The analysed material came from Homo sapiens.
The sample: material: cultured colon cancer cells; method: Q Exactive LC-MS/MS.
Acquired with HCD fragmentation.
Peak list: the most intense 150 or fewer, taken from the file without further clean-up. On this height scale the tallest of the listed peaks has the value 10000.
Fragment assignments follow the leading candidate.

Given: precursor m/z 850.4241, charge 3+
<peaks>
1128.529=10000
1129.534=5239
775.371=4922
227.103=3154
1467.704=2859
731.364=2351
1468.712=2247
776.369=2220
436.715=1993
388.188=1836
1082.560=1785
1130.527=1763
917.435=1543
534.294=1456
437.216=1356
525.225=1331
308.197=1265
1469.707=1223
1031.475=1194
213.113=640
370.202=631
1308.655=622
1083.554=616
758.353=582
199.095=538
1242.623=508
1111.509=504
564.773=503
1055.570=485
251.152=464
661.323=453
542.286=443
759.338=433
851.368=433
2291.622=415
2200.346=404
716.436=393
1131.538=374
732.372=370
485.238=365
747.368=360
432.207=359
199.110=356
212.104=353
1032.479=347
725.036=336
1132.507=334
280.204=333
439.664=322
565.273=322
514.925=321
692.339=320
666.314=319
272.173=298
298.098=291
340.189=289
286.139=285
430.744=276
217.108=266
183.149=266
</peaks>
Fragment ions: 272.173 (y2 +PR); 432.207 (y3 +C(+57.02)); 731.364 (y5 +WL); 917.435 (y7 +GE); 1031.475 (y8 +N); 1128.529 (y9 +P); 564.773 (y9++); 1467.704 (y12 +PEI); 251.152 (b2 +HI); 661.323 (b5 +HC(+57.02)L); 775.371 (b6 +N); 388.188 (b6++); 436.715 (b7++ +P); 485.238 (b8++ +P); 1082.560 (b9 +L); 1308.655 (b11 +PE); 1111.509 (y9-NH3); 370.202 (b3-H2O); 758.353 (b6-NH3); 199.110 (internal PE-CO); 212.104 (internal NP); 227.103 (internal PE); 298.098 (internal HC(+57.02)); 308.197 (internal PPL); 340.189 (internal LPE); 525.225 (internal HC(+57.02)LN); 534.294 (internal PPLPE); 437.216 (b7++ isotope); 565.273 (y9++ isotope); 732.372 (y5 isotope); 776.369 (b6 isotope); 1032.479 (y8 isotope); 1083.554 (b9 isotope); 1129.534 (y9 isotope); 1468.712 (y12 isotope); 1469.707 (y12 2nd isotope)
Sequences that fit:
1) HIHC(+57.02)LNPPLPEIPNGEWLC(+57.02)PR 70%
2) HLHC(+57.02)LNPPLPEIPNGEWLC(+57.02)PR 30%
Precursor neutral mass: 2548.250 Da